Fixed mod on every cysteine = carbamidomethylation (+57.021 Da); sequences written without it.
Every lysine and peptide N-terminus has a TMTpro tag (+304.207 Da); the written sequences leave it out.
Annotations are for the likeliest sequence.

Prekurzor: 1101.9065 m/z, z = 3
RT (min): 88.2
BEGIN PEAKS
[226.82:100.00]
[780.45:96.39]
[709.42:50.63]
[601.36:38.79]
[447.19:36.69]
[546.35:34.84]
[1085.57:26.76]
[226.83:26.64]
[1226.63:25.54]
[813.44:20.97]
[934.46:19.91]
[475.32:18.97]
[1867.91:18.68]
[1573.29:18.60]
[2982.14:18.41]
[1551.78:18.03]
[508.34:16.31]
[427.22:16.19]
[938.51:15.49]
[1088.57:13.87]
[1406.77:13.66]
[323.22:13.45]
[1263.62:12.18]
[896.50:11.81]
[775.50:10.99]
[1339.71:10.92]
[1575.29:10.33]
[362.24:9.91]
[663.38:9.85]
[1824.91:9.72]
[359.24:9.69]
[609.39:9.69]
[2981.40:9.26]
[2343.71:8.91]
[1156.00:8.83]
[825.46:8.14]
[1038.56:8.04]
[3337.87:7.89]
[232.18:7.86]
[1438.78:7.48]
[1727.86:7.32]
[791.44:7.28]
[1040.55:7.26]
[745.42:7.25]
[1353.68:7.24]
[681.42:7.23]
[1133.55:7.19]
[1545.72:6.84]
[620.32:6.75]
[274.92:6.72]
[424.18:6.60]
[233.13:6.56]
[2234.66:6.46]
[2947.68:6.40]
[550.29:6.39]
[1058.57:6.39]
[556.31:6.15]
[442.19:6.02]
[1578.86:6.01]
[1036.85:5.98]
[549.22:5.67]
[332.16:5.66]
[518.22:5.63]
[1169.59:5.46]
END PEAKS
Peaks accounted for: {"y2": 508.34, "y3": 609.39, "y5": 825.46, "y6": 896.50, "y8": 1038.56, "b2": 550.29, "b3": 663.38, "b4": 791.44, "b5": 938.51, "b6": 1085.57}
Interpretation: MNIQFFPGTADEAPTLDLAAADTTGK 0.90
Mods: only the fixed ones
Elemental formula: C134[13C]14H233N31[15N]4O47S
Theoretical neutral mass: 3302.6990 Da
Mass error: -0.4 ppm
Matched intensity: 12%
Cleavages seen: 10 of 25
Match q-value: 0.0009
Protein: Putative signal peptide protein containing LysM motif (Bd2473, Q6MKC8)
Position in protein: 192-217
Neutral mass: 3302.698 Da
Residues whose order the peaks leave open: M1-N2, P7-L18, D22-T23, G25-K26

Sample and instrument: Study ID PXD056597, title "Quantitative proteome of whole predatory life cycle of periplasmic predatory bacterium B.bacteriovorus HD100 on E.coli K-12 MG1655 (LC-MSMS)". Source organism: Bdellovibrio bacteriovorus HD100. The sample: strain: HD100 and K-12 MG1655; material: cell pellet; genotype: wild type; medium: Ca/HEPES buffer. Proteins were digested with trypsin. The instrument in this experiment was Orbitrap Fusion Lumos.